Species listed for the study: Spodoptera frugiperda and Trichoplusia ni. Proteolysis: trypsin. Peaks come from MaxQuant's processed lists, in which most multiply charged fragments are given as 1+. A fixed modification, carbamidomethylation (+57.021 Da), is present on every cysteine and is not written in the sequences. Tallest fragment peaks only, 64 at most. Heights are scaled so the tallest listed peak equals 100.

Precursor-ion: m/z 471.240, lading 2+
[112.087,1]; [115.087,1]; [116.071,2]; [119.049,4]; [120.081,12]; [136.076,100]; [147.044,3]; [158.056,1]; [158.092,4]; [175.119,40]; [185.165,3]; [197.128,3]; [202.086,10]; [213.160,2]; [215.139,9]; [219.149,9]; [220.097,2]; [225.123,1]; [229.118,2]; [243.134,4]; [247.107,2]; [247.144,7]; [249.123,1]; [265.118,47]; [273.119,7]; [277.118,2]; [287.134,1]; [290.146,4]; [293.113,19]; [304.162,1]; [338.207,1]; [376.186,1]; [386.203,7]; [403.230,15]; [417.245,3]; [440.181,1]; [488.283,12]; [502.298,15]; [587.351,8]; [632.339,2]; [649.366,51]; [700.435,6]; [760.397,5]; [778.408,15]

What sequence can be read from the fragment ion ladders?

The precursor, m/z 471.240 with charge state 2+, has neutral mass 940.465 Da.

The y series is read from the C-terminus and starts from water plus a proton (19.018):
y1 175.119: +156.101 = R
y2 290.146: +115.027 = D
y3 403.230: +113.084 = L/I
y4 502.298: +99.068 = V
y5 649.366: +147.068 = F
y6 778.408: +129.042 = E
From the final y ion to the full peptide (MH+): 163.06 = Y

The b ions, taken from the N-terminus, build up from a proton (1.007):
b2 293.113: +292.106 = perhaps E + Y (order unknown)
b3 440.181: +147.068 = F

Spectrum assigned to YEFVLDR (calc. 940.465 Da). The mass differences alone cannot distinguish L from I.

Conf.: 99%
Peak labels: 175.119 y1 | 290.146 y2 | 403.230 y3 | 502.298 y4 | 649.366 y5 | 778.408 y6 | 293.113 b2 | 440.181 b3 | 158.092 y1-NH3 | 273.119 y2-NH3 | 386.203 y3-NH3 | 632.339 y5-NH3 | 760.397 y6-H2O | 265.118 a2 | 185.165 int(VL-CO) | 213.160 int(VL) | 219.149 int(FV-CO) | 229.118 int(LD) | 247.144 int(FV) | 249.123 int(EF-CO) | 277.118 int(EF) | 376.186 int(EFV) | 112.087 Imm-R-NH3 | 120.081 Imm-F | 136.076 Imm-Y